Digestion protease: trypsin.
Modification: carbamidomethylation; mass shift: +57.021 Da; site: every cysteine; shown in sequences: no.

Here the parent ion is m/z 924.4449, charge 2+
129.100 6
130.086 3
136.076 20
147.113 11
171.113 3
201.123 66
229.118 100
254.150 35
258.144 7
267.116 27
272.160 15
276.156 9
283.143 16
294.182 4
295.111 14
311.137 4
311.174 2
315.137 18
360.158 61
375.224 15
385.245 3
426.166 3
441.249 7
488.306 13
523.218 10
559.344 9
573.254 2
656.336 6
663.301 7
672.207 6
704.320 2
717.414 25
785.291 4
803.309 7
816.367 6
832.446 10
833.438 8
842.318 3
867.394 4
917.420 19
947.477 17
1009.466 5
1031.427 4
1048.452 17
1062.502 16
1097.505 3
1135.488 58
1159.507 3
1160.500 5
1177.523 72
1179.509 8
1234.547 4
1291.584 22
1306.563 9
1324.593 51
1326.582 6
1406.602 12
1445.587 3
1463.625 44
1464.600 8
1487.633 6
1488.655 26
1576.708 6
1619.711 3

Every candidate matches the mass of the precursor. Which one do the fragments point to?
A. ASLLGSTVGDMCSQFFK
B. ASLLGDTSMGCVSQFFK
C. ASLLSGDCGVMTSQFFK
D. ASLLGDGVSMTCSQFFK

Selected: D, ASLLGDGVSMTCSQFFK. Count of matched b and y ions: 10 for A, 10 for B, 8 for C and 15 for D.

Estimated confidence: probable
Labelled peaks: 1135.488 y9; 1463.625 y13; 254.150 b3-H2O; 1291.584 y11; 917.420 y7; 1048.452 y8; 272.160 b3; 1406.602 y12; 147.113 y1; 441.249 y3; 816.367 y6; 129.100 y1-H2O; 656.336 y5; 1576.708 y14; 1234.547 y10; 294.182 y2; 1031.427 y8-NH3; 385.245 b4; 130.086 y1-NH3